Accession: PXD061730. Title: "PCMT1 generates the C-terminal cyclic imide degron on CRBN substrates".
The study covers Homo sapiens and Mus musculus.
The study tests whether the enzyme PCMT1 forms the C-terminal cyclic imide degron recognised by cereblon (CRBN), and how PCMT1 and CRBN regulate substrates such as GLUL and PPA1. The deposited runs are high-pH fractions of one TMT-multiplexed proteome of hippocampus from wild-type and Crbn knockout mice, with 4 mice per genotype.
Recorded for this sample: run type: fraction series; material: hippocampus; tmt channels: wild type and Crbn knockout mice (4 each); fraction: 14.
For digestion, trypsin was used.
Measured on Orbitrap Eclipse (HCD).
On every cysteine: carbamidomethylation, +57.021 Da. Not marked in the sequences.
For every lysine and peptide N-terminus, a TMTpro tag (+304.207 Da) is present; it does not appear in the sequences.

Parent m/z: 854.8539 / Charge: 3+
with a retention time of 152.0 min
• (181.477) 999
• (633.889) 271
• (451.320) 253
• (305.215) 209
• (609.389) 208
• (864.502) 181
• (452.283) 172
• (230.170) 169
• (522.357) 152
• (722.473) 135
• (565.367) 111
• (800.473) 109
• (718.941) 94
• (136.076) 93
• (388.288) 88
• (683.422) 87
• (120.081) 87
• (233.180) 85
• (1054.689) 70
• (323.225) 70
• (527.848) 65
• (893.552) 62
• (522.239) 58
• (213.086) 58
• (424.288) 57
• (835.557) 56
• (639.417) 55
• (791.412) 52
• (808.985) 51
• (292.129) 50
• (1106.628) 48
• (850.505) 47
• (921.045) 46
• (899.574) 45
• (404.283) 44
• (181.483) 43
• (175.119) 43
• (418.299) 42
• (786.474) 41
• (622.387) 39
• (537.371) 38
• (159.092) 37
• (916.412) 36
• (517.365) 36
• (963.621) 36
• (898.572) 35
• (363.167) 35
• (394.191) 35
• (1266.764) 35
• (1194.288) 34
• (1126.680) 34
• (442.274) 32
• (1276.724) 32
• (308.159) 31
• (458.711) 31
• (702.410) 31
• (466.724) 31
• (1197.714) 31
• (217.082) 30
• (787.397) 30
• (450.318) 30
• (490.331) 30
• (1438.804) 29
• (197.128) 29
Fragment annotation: y1 451.320 | y2 522.357 | y3 609.389 | y4 722.473 | y5 835.557 | y6 963.621 | y7 1126.680 | y8 1197.714 | b1 452.283 | b2 565.367 | b3 622.387 | b4 1054.689 | b4(2+) 527.848 | b6 1266.764 | b6(2+) 633.889 | b7(2+) 683.422 | b8(2+) 718.941 | b9(2+) 800.473 | b10(2+) 864.502 | b11(2+) 921.045 | a1 424.288 | a2 537.371 | PD internal 213.086 | YQ internal 292.129 | AYQ internal 363.167 | GK internal 490.331 | GKPD internal 702.410 | imm(F) 120.081 | imm(Y) 136.076 | intact tag 305.215
Peptide candidates:
* FIGKPDVAYQLISAK | high
Modified residues: only the fixed ones
Formula: C102[13C]21H199N21[15N]6O30
Calculated monoisotopic mass: 2561.5403 Da
Precursor error: -0.2 ppm
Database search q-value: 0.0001
Species: Mus musculus